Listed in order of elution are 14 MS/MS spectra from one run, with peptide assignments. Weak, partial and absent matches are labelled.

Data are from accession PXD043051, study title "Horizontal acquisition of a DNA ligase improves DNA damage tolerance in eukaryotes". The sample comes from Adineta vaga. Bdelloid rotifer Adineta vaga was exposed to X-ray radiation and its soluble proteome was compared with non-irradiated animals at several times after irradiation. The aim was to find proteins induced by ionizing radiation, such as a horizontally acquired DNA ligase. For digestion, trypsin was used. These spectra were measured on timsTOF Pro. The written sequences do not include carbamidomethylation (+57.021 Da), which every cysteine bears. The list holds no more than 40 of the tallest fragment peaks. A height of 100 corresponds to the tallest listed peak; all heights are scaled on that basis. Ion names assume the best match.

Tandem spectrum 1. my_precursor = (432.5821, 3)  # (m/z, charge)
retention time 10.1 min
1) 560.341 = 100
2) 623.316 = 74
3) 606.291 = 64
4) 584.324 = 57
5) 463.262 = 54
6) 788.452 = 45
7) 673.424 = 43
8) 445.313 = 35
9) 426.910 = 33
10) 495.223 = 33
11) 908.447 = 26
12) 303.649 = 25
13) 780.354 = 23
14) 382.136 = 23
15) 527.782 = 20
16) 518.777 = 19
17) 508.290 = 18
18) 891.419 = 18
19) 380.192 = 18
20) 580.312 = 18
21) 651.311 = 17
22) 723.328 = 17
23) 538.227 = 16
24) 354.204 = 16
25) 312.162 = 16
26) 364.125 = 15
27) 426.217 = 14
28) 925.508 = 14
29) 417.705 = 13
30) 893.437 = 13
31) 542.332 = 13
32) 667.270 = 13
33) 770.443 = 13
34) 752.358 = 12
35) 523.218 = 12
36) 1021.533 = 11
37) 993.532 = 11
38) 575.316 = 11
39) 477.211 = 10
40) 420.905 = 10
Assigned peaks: b5-NH3^2+ at 303.649; b5^2+ at 312.162; b3-NH3 at 354.204; internal EHD-H2O at 364.125; internal LEH at 380.192; internal EHD at 382.136; b7-NH3^2+ at 417.705; b7^2+ at 426.217; prec-NH3^3+ at 426.910; y4 at 445.313; y8^2+ at 463.262; internal LEHD at 495.223; b4 at 508.290; y9-H2O^2+ at 518.777; y9^2+ at 527.782; y5-H2O at 542.332; y5 at 560.341; b10^2+ at 575.316; y10^2+ at 584.324; b5-NH3 at 606.291; b5 at 623.316; y6 at 673.424; y7-H2O at 770.443; y7 at 788.452; b8-NH3 at 891.419; b8 at 908.447; y8 at 925.508; a9 at 993.532; b9 at 1021.533
Putative peptide: KLEHDIDGLKK [high]

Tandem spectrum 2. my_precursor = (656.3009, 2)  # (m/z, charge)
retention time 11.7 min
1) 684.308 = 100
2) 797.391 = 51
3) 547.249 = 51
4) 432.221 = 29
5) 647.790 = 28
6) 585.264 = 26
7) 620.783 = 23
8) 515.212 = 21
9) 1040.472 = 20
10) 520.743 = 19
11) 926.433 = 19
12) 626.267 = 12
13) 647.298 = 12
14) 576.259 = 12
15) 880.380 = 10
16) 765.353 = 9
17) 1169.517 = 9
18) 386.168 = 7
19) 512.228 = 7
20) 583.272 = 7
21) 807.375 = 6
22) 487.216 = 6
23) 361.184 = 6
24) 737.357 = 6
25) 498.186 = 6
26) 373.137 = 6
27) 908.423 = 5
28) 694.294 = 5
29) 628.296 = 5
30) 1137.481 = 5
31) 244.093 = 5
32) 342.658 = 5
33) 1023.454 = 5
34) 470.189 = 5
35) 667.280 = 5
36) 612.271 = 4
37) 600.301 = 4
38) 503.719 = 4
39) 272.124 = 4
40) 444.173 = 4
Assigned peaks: internal EN at 244.093; b3 at 272.124; y6^2+ at 342.658; y3 at 361.184; internal ENE at 373.137; b4 at 386.168; y4 at 432.221; internal AENE at 444.173; a5 at 487.216; b5-NH3 at 498.186; y9-NH3^2+ at 512.228; b5 at 515.212; y9^2+ at 520.743; y5 at 547.249; y10-H2O^2+ at 576.259; y10^2+ at 585.264; a6 at 600.301; y11-NH3^2+ at 612.271; y11^2+ at 620.783; b6 at 628.296; prec-H2O^2+ at 647.298; prec-NH3^2+ at 647.790; y6-NH3 at 667.280; y6 at 684.308; a7 at 737.357; b7 at 765.353; y7 at 797.391; b8 at 880.380; y8-H2O at 908.423; y8 at 926.433; y9-NH3 at 1023.454; y9 at 1040.472; b11 at 1137.481; y10 at 1169.517
Putative peptide: AAENELHDAADR [high]

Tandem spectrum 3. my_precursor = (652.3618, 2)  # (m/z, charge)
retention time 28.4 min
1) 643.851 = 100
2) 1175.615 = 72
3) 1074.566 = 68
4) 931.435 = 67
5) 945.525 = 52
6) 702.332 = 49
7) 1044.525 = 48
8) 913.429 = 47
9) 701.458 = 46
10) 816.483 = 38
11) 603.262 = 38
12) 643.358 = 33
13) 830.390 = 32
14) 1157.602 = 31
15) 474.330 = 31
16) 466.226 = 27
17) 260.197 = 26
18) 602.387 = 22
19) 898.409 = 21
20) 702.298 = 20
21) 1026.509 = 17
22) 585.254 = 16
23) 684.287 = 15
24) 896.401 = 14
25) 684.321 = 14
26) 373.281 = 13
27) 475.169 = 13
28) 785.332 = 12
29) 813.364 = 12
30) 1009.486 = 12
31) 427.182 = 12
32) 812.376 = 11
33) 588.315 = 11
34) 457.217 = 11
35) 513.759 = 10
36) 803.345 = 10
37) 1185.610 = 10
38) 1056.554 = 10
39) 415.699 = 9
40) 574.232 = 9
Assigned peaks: y2 at 260.197; y3 at 373.281; b7^2+ at 415.699; b8-H2O^2+ at 457.217; b8^2+ at 466.226; y4 at 474.330; internal TEED at 475.169; b9-H2O^2+ at 513.759; b5-H2O at 585.254; y10^2+ at 588.315; y5 at 602.387; b5 at 603.262; prec-H2O^2+ at 643.358; prec-NH3^2+ at 643.851; b6-H2O at 684.321; y6 at 701.458; b6 at 702.332; b7-H2O at 812.376; b7-NH3 at 813.364; y7 at 816.483; b7 at 830.390; b8-H2O at 913.429; b8 at 931.435; y8 at 945.525; b9-H2O at 1026.509; b9 at 1044.525; y9-H2O at 1056.554; y9 at 1074.566; b10 at 1157.602; y10 at 1175.615
Putative peptide: KTEEDVQTILK [high]

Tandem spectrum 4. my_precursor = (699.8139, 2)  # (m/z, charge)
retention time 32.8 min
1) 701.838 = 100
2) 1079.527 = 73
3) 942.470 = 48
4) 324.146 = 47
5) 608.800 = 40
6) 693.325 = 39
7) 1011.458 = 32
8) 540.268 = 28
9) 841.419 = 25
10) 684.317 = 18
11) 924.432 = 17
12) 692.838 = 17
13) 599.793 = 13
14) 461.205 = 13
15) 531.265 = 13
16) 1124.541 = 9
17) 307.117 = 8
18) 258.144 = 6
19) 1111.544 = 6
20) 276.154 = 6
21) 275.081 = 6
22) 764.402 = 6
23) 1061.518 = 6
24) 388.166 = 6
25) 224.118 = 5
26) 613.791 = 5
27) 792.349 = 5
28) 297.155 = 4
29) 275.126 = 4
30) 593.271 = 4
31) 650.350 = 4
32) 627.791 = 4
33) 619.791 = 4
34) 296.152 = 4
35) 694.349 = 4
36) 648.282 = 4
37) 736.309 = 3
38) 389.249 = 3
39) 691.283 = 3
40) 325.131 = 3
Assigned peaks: y2-H2O at 258.144; b2 at 275.081; y2 at 276.154; b3 at 388.166; y5 at 650.350; y6 at 764.402; y7 at 924.432; y8 at 1011.458; y9 at 1124.541
Putative peptide: NCISCNNFIEK [fairly high]

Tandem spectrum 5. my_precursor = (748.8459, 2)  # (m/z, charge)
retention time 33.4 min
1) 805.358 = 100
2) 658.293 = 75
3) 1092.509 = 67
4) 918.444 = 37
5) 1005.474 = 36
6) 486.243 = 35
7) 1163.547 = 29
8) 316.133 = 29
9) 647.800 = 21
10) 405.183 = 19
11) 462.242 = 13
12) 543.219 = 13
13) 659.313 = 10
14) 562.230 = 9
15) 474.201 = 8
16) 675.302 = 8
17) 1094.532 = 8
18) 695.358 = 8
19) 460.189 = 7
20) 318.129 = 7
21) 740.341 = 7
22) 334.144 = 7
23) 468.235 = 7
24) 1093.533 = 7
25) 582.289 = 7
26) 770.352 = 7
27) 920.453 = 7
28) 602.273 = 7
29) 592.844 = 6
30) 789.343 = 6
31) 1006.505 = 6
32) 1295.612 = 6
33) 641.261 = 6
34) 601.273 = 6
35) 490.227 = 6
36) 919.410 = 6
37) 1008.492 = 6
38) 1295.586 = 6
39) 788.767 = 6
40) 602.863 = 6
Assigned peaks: b3-H2O at 316.133; b3 at 334.144; b4 at 405.183; y4-H2O at 468.235; b5-H2O at 474.201; y4 at 486.243; y5 at 601.273; y6-NH3 at 641.261; y12^2+ at 647.800; y6 at 658.293; prec-NH3^2+ at 740.341; y7 at 805.358; y8 at 918.444; y9 at 1005.474; y10 at 1092.509; y11 at 1163.547
Putative peptide: TTMASSLFGDSHSR [high]

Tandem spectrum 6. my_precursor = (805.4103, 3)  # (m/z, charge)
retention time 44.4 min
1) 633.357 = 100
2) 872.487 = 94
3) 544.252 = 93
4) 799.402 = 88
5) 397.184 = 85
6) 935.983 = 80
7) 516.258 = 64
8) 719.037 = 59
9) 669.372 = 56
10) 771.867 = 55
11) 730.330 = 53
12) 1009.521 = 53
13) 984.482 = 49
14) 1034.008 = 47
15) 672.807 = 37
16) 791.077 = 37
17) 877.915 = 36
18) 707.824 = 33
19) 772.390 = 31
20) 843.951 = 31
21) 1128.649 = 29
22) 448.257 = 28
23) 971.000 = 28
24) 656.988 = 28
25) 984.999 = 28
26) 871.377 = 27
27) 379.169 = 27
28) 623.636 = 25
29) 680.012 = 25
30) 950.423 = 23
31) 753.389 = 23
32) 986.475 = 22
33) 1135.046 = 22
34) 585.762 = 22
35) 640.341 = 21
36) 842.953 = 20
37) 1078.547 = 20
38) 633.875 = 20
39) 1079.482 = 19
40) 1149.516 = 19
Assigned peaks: b4-H2O at 379.169; b4 at 397.184; y4 at 448.257; a5 at 516.258; b5 at 544.252; y12^2+ at 633.357; b13^2+ at 707.824; y19^3+ at 719.037; b6 at 730.330; b14^2+ at 771.867; prec-H2O^3+ at 799.402; y16^2+ at 842.953; y8 at 872.487; b16^2+ at 877.915; y17^2+ at 935.983; b8 at 950.423; y18^2+ at 1009.521; y11 at 1128.649; b10 at 1149.516
Putative peptide: TGTHFWGYQAHGAKPDIVVMAK [fairly high]

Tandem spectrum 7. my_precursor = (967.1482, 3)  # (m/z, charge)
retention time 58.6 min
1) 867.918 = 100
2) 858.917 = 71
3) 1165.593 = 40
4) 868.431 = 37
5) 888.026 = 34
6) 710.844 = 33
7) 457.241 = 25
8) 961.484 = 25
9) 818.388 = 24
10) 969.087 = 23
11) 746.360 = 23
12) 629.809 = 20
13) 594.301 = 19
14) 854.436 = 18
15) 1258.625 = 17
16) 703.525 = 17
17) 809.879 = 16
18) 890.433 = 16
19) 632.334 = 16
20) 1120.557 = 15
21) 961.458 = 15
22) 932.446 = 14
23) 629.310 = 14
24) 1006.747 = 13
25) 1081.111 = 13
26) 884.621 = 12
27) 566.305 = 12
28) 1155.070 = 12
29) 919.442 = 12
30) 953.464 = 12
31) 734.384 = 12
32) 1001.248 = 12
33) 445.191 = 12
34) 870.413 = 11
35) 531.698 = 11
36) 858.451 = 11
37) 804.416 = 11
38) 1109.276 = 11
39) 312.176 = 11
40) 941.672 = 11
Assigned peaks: b5 at 457.241; a6 at 566.305; b6 at 594.301; b11^2+ at 629.310; b11^2+ iso1 at 629.809; y5 at 632.334; b12^2+ at 710.844; b13^2+ at 746.360; y7 at 804.416; b15-NH3^2+ at 809.879; b15^2+ at 818.388; b16-H2O^2+ at 858.917; b16^2+ at 867.918; b8 at 870.413; y16^2+ at 890.433; prec-NH3^3+ at 961.458; b10 at 1120.557; y10 at 1165.593
Putative peptide: GKAEAHFEIHHYAGSVPYTATGWLEK [fairly high]

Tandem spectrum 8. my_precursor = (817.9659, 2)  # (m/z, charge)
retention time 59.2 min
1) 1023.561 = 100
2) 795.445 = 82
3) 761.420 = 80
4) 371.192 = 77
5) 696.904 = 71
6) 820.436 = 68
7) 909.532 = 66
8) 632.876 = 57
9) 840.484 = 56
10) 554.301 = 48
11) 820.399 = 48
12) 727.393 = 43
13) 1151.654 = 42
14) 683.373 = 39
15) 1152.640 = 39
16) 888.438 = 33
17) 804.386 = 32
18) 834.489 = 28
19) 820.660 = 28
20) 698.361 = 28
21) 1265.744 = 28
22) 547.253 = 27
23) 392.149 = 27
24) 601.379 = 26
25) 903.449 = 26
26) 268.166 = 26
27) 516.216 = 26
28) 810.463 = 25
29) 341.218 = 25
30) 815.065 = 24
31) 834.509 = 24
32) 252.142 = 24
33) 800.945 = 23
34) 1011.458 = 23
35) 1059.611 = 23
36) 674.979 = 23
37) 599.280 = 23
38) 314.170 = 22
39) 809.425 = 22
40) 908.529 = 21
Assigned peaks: b3 at 371.192; y4 at 554.301; y10^2+ at 632.876; y11^2+ at 696.904; b6 at 727.393; y12^2+ at 761.420; y6 at 795.445; b7 at 840.484; y7 at 908.529; y8 at 1023.561; y9 at 1151.654
Putative peptide: IEQIKDILQEIHR [high]

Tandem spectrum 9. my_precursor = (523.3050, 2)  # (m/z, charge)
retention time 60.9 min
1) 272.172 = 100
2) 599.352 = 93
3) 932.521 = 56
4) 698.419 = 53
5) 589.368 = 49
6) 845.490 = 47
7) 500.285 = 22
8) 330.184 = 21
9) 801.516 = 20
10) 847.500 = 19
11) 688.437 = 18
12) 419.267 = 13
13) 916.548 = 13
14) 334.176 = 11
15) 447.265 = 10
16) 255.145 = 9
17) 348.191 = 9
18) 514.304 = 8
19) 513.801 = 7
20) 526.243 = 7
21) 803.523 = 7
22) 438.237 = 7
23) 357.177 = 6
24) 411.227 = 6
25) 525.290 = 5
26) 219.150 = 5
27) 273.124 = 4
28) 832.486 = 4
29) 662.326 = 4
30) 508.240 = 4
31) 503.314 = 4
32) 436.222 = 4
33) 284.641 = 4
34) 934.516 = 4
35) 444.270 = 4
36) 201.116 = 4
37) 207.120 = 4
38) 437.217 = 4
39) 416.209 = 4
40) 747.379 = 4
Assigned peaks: y2-NH3 at 255.145; y2 at 272.172; b3-H2O at 330.184; internal SFV at 334.176; b3 at 348.191; a4 at 419.267; b4 at 447.265; y4 at 500.285; prec-H2O^2+ at 514.304; y5 at 599.352; y6 at 698.419; y7 at 845.490; y8 at 932.521
Putative peptide: ISFVVIDPR [high]

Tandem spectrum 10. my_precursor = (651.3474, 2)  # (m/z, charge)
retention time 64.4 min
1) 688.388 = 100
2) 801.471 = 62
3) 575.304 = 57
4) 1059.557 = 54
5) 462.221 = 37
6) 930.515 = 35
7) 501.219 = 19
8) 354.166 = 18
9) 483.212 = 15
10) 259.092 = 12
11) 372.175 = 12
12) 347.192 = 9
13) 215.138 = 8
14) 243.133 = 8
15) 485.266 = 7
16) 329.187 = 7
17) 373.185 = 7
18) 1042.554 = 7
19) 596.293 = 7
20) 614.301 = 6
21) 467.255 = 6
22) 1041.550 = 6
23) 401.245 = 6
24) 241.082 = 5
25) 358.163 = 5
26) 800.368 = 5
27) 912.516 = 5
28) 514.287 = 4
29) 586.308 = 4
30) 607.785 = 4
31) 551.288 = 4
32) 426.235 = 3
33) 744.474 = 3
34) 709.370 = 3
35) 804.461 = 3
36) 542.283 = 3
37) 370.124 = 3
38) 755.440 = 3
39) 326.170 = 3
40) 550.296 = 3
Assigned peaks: a2 at 215.138; internal EE-H2O at 241.082; b2 at 243.133; internal EE at 259.092; y3 at 347.192; b3-H2O at 354.166; internal LDE at 358.163; b3 at 372.175; y4 at 462.221; b4-H2O at 483.212; b4 at 501.219; y5 at 575.304; a5 at 586.308; b5-H2O at 596.293; b5 at 614.301; y6 at 688.388; b6-H2O at 709.370; y7 at 801.471; y8 at 930.515; y9-H2O at 1041.550; y9-H2O iso1 at 1042.554; y9 at 1059.557
Putative peptide: ELEEILLDEAK [high]

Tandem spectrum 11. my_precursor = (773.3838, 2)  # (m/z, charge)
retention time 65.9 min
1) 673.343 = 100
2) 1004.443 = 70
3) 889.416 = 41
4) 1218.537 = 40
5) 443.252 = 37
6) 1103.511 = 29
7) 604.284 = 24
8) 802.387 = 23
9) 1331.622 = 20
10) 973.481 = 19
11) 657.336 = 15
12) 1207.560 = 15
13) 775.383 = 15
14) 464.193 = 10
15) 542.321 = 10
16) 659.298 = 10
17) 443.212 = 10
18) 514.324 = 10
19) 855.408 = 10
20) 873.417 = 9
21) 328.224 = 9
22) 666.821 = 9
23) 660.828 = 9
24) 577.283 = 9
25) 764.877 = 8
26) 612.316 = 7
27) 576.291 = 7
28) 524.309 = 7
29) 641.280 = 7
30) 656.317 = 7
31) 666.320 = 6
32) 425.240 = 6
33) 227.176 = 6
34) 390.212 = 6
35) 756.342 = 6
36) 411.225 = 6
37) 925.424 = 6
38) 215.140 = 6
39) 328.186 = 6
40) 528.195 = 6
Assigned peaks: b2 at 215.140; internal LL at 227.176; internal LDV at 328.186; b3 at 328.224; y3 at 390.212; b4-H2O at 425.240; internal LDVD at 443.212; b4 at 443.252; a5 at 514.324; b5-H2O at 524.309; b5 at 542.321; y4 at 576.291; y5-NH3 at 656.317; b6 at 657.336; y11^2+ at 666.320; y11^2+ iso1 at 666.821; y5 at 673.343; prec-NH3^2+ at 764.877; y6 at 802.387; b8-H2O at 855.408; b8 at 873.417; y7 at 889.416; y8 at 1004.443; y9 at 1103.511; y10 at 1218.537; y11 at 1331.622
Putative peptide: TLLDVDSEPWNTR [high]

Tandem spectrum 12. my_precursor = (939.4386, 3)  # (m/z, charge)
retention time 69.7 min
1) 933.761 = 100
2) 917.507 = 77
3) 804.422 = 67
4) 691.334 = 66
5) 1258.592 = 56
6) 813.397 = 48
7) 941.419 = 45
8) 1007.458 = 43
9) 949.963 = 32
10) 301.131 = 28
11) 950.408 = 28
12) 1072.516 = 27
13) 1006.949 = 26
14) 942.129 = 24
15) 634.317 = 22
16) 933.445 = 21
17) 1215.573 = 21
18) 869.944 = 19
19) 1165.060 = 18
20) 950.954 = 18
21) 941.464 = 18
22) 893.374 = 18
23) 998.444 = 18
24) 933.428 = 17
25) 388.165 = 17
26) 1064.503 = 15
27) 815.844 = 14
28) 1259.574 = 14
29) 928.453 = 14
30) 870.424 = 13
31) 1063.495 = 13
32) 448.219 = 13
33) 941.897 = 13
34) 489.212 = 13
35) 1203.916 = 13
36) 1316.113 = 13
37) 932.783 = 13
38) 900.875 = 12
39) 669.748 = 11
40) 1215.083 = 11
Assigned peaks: b2 at 301.131; b3 at 388.165; y4 at 448.219; b4 at 489.212; y6 at 634.317; y7 at 691.334; y8 at 804.422; y16^2+ at 813.397; y17^2+ at 869.944; b16^2+ at 900.875; y9 at 917.507; prec-H2O^3+ at 933.445; prec-NH3^3+ at 933.761; b17-H2O^2+ at 941.419; b17-NH3^2+ at 941.897; y18^2+ at 949.963; b17^2+ at 950.408; b18-NH3^2+ at 998.444; b18^2+ at 1006.949; b18^2+ iso1 at 1007.458; b19^2+ at 1063.495; y23^2+ at 1215.083; y24^2+ at 1258.592
Putative peptide: WNSTGQMICIGHEDGNVIIGSVEGSR [fairly high]

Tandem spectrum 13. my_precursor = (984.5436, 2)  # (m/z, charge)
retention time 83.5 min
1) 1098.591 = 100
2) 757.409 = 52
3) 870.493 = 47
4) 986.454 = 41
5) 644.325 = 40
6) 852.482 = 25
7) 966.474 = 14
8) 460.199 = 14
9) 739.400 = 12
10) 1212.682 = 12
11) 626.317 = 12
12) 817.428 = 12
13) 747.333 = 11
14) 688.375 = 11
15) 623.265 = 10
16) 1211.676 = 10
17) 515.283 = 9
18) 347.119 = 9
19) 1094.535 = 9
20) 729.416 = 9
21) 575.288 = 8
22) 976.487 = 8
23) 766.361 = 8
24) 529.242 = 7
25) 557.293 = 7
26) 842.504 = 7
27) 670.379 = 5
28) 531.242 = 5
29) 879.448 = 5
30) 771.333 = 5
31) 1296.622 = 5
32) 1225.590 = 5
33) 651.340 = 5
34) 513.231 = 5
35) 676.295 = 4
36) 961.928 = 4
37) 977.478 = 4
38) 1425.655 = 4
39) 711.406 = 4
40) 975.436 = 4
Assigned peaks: b5 at 515.283; y5 at 575.288; b6-H2O at 626.317; b6 at 644.325; y6 at 688.375; a7 at 729.416; b7-H2O at 739.400; b7 at 757.409; a8 at 842.504; b8-H2O at 852.482; b8 at 870.493; y10 at 1098.591; y11 at 1211.676; y11 iso1 at 1212.682
Putative peptide: LSSVQELIPALELANSQR [low] or ISSVQELIPALELANSQR [low]

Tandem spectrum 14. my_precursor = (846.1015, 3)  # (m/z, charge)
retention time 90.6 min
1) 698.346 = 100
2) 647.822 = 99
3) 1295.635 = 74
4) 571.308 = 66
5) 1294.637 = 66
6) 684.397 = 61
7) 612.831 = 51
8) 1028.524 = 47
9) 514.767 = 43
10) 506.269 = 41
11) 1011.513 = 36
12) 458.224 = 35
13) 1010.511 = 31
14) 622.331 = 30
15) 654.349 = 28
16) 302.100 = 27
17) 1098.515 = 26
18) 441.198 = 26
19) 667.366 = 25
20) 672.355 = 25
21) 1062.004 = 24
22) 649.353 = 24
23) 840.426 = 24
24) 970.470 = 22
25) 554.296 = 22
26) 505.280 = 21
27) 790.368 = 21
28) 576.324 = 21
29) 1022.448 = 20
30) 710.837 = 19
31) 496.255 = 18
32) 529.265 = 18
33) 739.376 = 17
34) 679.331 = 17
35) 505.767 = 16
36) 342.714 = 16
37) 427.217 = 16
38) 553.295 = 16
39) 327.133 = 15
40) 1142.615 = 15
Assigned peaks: b3-H2O at 327.133; internal TPVE at 427.217; b4-NH3 at 441.198; b4 at 458.224; y4 at 505.280; b5-H2O at 553.295; b5 at 571.308; y5 at 576.324; y11^2+ at 647.822; b6-NH3 at 667.366; b6 at 684.397; y12^2+ at 698.346; y6 at 739.376; y7 at 840.426; b9-H2O at 1010.511; b9-H2O iso1 at 1011.513; b9 at 1028.524; y9 at 1098.515; y11 at 1294.637; y11 iso1 at 1295.635
Putative peptide: QSEILIDQTITPVEETYAMLNK [high]